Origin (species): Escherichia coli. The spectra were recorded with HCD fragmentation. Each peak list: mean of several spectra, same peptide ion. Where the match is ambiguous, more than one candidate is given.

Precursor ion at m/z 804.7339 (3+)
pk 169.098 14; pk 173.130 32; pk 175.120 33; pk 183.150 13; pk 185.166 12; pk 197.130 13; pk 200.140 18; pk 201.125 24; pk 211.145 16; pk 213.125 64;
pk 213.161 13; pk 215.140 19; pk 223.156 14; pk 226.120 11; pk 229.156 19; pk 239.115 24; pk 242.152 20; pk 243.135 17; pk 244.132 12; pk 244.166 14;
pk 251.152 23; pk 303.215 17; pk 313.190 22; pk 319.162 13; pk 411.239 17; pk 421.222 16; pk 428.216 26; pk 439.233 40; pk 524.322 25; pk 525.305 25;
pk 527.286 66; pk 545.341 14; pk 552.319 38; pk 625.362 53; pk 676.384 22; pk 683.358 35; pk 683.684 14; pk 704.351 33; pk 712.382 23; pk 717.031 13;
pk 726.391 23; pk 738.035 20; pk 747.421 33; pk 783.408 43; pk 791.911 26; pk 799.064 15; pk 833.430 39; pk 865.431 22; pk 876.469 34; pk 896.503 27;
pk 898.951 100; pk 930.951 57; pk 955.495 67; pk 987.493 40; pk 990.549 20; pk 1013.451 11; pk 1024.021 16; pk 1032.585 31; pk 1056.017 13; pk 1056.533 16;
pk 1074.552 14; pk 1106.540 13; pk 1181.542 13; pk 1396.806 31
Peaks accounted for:
y(1)	175.120
y(8)++	525.305
y(10)++	625.362
y(12)++	726.391
y(13)++	791.911
y(14)++	865.431
y(15)++	930.951
y(16)++	987.493
y(17)++	1056.017
y(17)+++	704.351
y(18)++	1106.540
y(18)+++	738.035
b(2)	201.125
b(4)	439.233
b(5)	552.319
b(6)	683.358
y(14)-CH4SO++	833.430
y(15)-CH4SO++	898.951
y(16)-CH4SO++	955.495
y(17)-CH4SO++	1024.021
y(18)-CH4SO++	1074.552
b(4)-H2O	421.222
a(2)	173.130
a(4)	411.239
a(5)	524.322
prec-CH4SO+++	783.408
prec-NH3+++	799.064
y(17)++ isotope	1056.533
Hits: {"SLTHLMM(+15.99)MSDVTPIYFRPTR": "80%", "SLTHLMMM(+15.99)SDVTPIYFRPTR": "15%"}
Species: Escherichia coli